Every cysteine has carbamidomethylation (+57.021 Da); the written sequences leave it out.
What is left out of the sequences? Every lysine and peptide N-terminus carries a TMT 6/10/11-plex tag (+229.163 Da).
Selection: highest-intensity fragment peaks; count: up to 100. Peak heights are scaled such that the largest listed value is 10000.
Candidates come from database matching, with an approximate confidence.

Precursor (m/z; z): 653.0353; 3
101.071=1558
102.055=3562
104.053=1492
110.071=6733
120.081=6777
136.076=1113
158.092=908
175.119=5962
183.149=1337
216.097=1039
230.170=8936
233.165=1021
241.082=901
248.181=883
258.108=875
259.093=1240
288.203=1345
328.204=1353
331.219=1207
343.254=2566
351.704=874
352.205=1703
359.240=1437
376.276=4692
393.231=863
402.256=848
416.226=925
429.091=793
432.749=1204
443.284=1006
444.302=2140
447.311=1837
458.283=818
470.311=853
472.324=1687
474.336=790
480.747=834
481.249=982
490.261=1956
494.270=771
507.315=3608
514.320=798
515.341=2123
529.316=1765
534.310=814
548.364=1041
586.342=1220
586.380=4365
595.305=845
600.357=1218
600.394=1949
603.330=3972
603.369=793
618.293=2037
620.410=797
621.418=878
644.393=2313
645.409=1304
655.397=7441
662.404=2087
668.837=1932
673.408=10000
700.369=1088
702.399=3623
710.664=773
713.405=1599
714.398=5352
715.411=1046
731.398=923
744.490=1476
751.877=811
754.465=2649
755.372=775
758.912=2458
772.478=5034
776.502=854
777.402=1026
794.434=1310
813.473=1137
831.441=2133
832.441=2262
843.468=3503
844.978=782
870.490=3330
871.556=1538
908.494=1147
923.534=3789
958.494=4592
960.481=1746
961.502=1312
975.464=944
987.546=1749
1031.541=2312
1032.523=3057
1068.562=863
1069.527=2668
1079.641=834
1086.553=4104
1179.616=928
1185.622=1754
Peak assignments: 175.119 y1 +R, 288.203 y2 +L, 359.240 y3 +A, 472.324 y4 +L, 843.468 y7 +NEQ, 958.494 y8 +D, 1086.553 y9 +Q, 1185.622 y10 +V, 343.254 b1 +L, 444.302 b2 +T, 515.341 b3 +A, 586.380 b4 +A, 673.408 b5 +S, 772.478 b6 +V, 158.092 y1-NH3, 1069.527 y9-NH3, 655.397 b5-H2O, 754.465 b6-H2O, 645.409 a5, 101.071 imm. Q, 102.055 imm. E, 230.170 whole tag
Top hit: LTAASVVQDNEQLALR - 99%
Mods: only the fixed ones; Molecular formula: C81[13C]4H146N23[15N]O28; Share of listed intensity explained: 38%; Cleavages seen: 13 of 15; Source protein: von Willebrand factor A domain containing 5B2 (Vwa5b2, D4A7U5); Location: 892-907; Order not fixed by the main ion series: N10-Q12

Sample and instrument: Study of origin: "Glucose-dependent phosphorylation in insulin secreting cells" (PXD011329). Source species: Rattus norvegicus. The sample: strain: INS-1E; material: cell lysate; medium: Krebs-Ringer bicarbonate HEPES buffer; multiplexed conditions: high glucose 16.7 mM and low glucose 2.5 mM at 5, 30 and 60 min. Enzyme used for proteolysis: trypsin. MS instrument: LTQ Orbitrap Elite.